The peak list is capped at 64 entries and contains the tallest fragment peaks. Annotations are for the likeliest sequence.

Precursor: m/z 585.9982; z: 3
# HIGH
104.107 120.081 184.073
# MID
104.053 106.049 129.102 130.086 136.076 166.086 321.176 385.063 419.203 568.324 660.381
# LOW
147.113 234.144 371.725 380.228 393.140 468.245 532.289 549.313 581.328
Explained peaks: y_1 (147.113); y_2 (234.144); y_3 (321.176); y_4 (468.245); y_5 (581.328); b_3 (419.203); b_4 (532.289); b_5 (660.381); b_6²⁺ (380.228); y_1-H2O (129.102); y_1-NH3 (130.086); imm M (104.053); imm F (120.081)
Call: FRDIKVMATLLFSSK
Match confidence: 0.99
Other possibilities: none
PTMs: none
Formula: C81H134N20O21S
Calculated mass: 1754.9753 Da
Share of listed intensity explained: 48%

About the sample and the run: Sampled organism(s): Rattus norvegicus. Conditions of this sample: method: nanoLC-MS/MS, data-dependent acquisition, label-free. The digestion used trypsin.